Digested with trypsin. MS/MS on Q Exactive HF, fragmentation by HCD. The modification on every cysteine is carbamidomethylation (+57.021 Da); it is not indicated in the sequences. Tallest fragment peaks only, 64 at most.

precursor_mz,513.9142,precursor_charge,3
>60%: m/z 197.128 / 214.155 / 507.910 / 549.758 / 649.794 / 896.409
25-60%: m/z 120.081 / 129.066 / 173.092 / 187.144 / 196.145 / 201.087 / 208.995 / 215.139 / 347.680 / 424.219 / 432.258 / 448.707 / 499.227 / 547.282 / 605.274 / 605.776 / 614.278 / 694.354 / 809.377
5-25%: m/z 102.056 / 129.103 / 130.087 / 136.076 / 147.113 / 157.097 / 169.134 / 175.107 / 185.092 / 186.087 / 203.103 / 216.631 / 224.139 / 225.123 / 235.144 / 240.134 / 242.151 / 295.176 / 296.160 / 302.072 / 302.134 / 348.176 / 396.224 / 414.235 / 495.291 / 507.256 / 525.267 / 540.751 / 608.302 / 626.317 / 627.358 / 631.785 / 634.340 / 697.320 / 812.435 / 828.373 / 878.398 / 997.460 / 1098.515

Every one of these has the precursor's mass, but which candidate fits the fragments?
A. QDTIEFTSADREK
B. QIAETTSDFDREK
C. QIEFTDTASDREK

Answer: B

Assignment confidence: 0.99
Peak assignments:
102.056 immonium E
120.081 immonium F
129.103 y1-18
130.087 y1-17
147.113 y1
173.092 int. AE-28
175.107 int. TT-28
185.092 int. TT-18
201.087 int. AE
203.103 int. TT
214.155 a2
216.631 y3^2+
224.139 b2-18
225.123 b2-17
242.151 b2
295.176 b3-18
296.160 b3-17
302.134 int. AET
347.680 y5^2+
424.219 b4-18
432.258 y3
448.707 y7^2+
499.227 y8^2+
507.910 precursor-18^3+
525.267 b5-18
540.751 y9-18^2+
547.282 y4
549.758 y9^2+
605.274 y10-18^2+
605.776 y10-18^2+ isotope
614.278 y10^2+
626.317 b6-18
649.794 y11^2+
694.354 y5
697.320 b12^2+
809.377 y6
828.373 b8-18
878.398 y7-18
896.409 y7
997.460 y8
1098.515 y9